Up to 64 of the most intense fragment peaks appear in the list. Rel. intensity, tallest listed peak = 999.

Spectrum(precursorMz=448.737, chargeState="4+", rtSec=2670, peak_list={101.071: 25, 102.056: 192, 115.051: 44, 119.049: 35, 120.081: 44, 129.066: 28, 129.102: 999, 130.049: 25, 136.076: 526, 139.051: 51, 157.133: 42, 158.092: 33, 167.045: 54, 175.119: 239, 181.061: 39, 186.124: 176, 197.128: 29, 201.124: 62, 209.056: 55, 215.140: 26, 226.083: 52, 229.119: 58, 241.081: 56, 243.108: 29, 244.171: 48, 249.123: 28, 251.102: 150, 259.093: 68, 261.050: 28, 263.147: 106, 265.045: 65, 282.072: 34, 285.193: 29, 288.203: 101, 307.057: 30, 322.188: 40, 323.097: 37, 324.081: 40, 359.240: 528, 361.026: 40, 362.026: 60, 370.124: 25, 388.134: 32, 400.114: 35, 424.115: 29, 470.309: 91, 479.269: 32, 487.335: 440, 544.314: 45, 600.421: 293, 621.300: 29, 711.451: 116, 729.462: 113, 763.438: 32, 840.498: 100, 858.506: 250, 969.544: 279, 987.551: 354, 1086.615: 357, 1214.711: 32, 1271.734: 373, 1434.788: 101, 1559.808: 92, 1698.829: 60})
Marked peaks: y1 175.119, y2 288.203, y3 359.240, y4 487.335, y4++ 244.171, y5 600.421, y6 729.462, y7 858.506, y8 987.551, y9 1086.615, y10 1214.711, y11 1271.734, y12 1434.788, b2 243.108, y1-NH3 158.092, y4-NH3 470.309, y6-H2O 711.451, y7-H2O 840.498, y8-H2O 969.544, b2-NH3 226.083, int GK 186.124, int VE-CO 201.124, int VE 229.119, int EE-H2O 241.081, int EE 259.093, int GKV 285.193, int EEE-H2O 370.124, int EEE 388.134, imm. Q 101.071, imm. E 102.056, imm. Y 136.076
Interpretation: NQDYGKVEEEIKAIR
Confidence: 99%
Modified residues: none
Theoretical neutral mass: 1790.9163 Da
Share of listed intensity explained: 68%
Bond coverage: 13 of 14
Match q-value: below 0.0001

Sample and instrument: Sample details: material: cell pellet. Enzyme used for proteolysis: trypsin. Instrument = Q Exactive.